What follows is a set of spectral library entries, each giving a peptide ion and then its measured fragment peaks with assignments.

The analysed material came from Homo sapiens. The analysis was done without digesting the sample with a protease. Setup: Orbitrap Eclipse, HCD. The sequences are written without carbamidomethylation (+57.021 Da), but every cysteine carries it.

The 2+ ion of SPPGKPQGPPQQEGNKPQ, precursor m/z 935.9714
mass=126.054, height=87;
mass=127.085, height=110 (internal-PG-CO);
mass=129.101, height=564;
mass=130.049, height=68 (y1-NH3);
mass=147.076, height=172 (y1);
mass=155.081, height=169 (internal-PG);
mass=157.096, height=1000 (a2);
mass=181.534, height=131;
mass=181.571, height=275;
mass=185.091, height=479 (b2);
mass=186.122, height=120 (internal-GK);
mass=192.491, height=74;
mass=209.088, height=89;
mass=226.118, height=400 (y2-H2O);
mass=244.128, height=864 (y2);
mass=264.133, height=222 (b3-H2O);
mass=282.146, height=156 (b3);
mass=283.174, height=514 (internal-PGK);
mass=323.167, height=133;
mass=339.166, height=143 (b4);
mass=372.227, height=99 (y3);
mass=380.226, height=643 (internal-PPGK);
mass=381.235, height=183;
mass=394.169, height=133;
mass=451.229, height=130 (internal-PPQQ);
mass=467.263, height=246 (b5);
mass=534.287, height=111;
mass=580.265, height=108;
mass=597.784, height=93;
mass=605.328, height=109;
mass=662.333, height=110;
mass=722.372, height=136;
mass=734.350, height=108;
mass=749.387, height=139 (b8);
mass=751.360, height=132;
mass=782.388, height=121 (y7-H2O);
mass=844.424, height=167;
mass=862.424, height=155;
mass=879.426, height=168;
mass=892.450, height=193 (y17^2+);
mass=927.474, height=152 (precursor-NH3^2+);
mass=927.936, height=142;
mass=928.459, height=139 (y8);
mass=1033.459, height=157;
mass=1122.550, height=275 (y10);
mass=1123.522, height=183;
mass=1143.524, height=101;
mass=1161.565, height=251 (y11-H2O);
mass=1179.580, height=186 (y11);
mass=1387.656, height=142 (y13-NH3);
mass=1404.672, height=619 (y13);
mass=1406.609, height=150;
mass=1627.730, height=114;
mass=1669.819, height=124 (y16-NH3);
mass=1687.859, height=248
Chance of being right: 99%